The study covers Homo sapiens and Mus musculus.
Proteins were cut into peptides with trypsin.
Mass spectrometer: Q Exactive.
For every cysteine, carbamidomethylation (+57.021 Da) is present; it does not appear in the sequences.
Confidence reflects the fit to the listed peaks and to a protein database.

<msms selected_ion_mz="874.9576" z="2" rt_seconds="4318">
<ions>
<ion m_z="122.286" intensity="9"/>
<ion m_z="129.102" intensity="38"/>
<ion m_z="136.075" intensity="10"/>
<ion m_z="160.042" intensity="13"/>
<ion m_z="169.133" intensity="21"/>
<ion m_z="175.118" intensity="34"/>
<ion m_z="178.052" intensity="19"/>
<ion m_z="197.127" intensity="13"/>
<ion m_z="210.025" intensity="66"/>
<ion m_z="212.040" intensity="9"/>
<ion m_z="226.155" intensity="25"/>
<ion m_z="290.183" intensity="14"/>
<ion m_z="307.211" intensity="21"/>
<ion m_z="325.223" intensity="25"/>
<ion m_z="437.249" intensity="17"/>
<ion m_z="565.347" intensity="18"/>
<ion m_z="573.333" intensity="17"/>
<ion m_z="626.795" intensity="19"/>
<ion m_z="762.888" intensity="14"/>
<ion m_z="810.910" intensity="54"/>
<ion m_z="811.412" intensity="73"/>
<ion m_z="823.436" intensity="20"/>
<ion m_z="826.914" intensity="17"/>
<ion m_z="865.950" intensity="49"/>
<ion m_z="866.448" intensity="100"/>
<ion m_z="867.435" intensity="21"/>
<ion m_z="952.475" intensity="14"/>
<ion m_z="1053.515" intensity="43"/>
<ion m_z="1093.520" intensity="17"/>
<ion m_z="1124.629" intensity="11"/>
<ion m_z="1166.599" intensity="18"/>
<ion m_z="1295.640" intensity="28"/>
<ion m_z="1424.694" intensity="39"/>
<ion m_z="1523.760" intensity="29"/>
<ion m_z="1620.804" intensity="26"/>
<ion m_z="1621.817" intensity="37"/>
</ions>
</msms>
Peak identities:
y1+: 175.118
y3+: 437.249
y4+: 565.347
y6+: 823.436
y7+: 952.475
y8+: 1053.515
y9+: 1166.599
y10+: 1295.640
y11+: 1424.694
y12+: 1523.760
y13+: 1620.804
y13++: 810.910
b2+: 226.155
b3+: 325.223
b3-H2O+: 307.211
parent-H2O++: 865.950
parent-NH3++: 866.448
int. PV-CO: 169.133
int. PV: 197.127
immonium Y: 136.075
y13++ 13C: 811.412
y13+ 13C: 1621.817
Call: KPVEELTEEEKYVR (near certain, 99%)
PTMs: none | Molecular formula: C77H125N19O27 | Calculated mass: 1747.8992 Da | Intensity explained: 72% | Bonds covered: 11 of 13 | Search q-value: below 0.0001 | Source protein: Small ribosomal subunit protein uS7m (MRPS7, Q9Y2R9) | Neutral mass: 1747.901 Da | Order not shown by the fragments: Y12-V13